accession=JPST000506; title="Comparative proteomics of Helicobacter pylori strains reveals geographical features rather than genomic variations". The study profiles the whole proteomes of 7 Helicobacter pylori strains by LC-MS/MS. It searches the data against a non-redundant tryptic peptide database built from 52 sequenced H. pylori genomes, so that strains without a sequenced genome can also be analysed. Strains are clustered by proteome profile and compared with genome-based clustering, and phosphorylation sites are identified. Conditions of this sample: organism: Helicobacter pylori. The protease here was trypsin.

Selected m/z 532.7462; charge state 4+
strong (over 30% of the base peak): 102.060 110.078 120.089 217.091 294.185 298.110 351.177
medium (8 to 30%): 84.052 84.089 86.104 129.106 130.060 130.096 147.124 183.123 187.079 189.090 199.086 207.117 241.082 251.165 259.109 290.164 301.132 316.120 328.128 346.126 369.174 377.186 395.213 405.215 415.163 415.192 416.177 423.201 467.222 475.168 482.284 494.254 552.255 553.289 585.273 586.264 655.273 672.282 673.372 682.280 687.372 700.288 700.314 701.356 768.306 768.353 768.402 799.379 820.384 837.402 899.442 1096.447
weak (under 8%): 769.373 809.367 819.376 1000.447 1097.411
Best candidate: EGEVDGLHYNFVSEEEFK
Assignment confidence: 99%
Modifications: none; Formula: C95H134N22O34; Theoretical neutral mass: 2126.9433 Da; Precursor mass error: +5.8 ppm; Share of listed intensity explained: 29%; Bonds covered: 9 of 17; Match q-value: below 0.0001; Source protein: Guanylate kinase (gmk, P56103); Taxon: Helicobacter pylori; Neutral mass: 2126.956 Da; Order not shown by the fragments: E1-G2, D5-L7, N10-V12, S13-E14, F17-K18
Marked peaks: 294.185 = y2 | 552.255 = y4 | 768.353 = y6 | 187.079 = b2 | 316.120 = b3 | 415.192 = b4 | 700.314 = b7 | 837.402 = b8 | 1000.447 = b9 | 129.106 = y1-H2O | 405.215 = y3-H2O | 298.110 = b3-H2O | 819.376 = b8-H2O | 1096.447 = b10-H2O | 672.282 = b12-NH3 2+ | 102.060 = a1 | 346.126 = internal SEE | 423.201 = internal DGLH | 475.168 = internal SEEE